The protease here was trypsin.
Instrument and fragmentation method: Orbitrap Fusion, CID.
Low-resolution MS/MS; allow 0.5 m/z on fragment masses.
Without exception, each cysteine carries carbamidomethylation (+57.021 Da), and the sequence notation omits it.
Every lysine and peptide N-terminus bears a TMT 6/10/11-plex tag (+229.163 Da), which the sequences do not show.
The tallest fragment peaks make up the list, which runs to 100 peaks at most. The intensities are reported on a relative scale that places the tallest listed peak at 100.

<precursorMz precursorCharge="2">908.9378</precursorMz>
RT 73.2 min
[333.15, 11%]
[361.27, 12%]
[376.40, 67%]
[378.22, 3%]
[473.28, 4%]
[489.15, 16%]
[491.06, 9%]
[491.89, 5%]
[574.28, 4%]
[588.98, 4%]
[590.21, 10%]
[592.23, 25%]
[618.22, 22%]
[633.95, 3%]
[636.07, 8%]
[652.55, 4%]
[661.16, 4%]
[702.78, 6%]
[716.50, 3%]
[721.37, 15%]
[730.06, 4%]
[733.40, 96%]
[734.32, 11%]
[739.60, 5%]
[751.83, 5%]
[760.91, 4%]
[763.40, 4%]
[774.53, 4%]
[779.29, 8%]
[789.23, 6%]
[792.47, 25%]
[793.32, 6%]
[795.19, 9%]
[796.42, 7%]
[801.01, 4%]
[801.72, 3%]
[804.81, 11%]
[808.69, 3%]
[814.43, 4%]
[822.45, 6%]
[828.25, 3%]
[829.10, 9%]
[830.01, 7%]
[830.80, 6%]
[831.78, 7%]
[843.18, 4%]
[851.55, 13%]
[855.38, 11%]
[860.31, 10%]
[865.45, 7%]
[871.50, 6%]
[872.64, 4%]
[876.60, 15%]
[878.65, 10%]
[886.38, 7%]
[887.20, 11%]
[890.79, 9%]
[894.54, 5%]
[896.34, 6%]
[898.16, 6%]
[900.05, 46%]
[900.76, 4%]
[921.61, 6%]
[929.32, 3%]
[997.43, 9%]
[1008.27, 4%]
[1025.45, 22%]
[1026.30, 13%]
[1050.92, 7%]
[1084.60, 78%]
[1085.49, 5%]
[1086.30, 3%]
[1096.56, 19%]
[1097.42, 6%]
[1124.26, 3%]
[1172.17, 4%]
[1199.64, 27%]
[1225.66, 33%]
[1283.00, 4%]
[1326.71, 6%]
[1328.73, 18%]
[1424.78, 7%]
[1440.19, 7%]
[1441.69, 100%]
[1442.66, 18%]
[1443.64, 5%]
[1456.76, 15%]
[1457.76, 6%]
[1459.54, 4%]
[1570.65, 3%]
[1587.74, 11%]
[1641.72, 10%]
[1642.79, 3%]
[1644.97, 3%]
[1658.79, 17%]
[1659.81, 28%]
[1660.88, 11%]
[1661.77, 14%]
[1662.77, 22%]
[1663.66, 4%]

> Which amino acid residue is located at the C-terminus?
Lysine (K)

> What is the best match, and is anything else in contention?
1) MQEDYEAETDK (99%)

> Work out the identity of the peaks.
y1 (376.40) | y4 (721.37) | y5 (792.47) | y6 (921.61) | y7 (1084.60) | y8 (1199.64) | y9 (1328.73) | y10 (1456.76) | b1 (361.27) | b4 (733.40) | b5 (896.34) | b6 (1025.45) | b7 (1096.56) | b8 (1225.66) | b9 (1326.71) | b10 (1441.69) | y2-H2O (473.28) | y5-H2O (774.53) | b4-NH3 (716.50) | a1 (333.15) | precursor-H2O(2+) (900.05) | b4 13C (734.32) | y5 13C (793.32) | b6 13C (1026.30) | y7 13C (1085.49) | b7 13C (1097.42) | b10 13C (1442.66) | y10 13C (1457.76)